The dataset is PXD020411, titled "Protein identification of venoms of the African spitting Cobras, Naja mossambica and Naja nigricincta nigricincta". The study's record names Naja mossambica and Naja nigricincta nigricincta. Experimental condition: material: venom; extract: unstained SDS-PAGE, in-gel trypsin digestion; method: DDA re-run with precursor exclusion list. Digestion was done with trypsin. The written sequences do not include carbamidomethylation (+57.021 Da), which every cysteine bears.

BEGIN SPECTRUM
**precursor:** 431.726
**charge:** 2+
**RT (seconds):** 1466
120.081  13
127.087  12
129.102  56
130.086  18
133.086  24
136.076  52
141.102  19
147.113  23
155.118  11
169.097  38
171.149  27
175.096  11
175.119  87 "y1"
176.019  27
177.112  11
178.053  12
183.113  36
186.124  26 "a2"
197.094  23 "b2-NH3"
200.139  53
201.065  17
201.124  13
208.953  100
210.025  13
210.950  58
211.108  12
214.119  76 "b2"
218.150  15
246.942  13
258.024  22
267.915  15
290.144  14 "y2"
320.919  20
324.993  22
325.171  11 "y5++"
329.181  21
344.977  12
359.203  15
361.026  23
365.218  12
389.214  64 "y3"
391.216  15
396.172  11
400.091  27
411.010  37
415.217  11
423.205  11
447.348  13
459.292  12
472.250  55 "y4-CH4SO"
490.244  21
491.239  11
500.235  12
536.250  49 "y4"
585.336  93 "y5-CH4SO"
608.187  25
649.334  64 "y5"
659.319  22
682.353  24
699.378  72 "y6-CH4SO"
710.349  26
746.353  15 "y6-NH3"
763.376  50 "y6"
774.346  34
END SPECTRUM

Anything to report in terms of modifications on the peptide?
Yes, this peptide carries oxidation on M4.

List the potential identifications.
VNLM(ox)VDR (confident, 99%)

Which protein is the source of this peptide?
Ectonucleotide pyrophosphatase/phosphodiesterase 3 (ENPP3, A0A8C6V7L7, Naja naja), residues 474 to 480.

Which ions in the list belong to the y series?
y1, y2, y3, y4, y5 and y6.

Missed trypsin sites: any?
None present.

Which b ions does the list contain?
b2.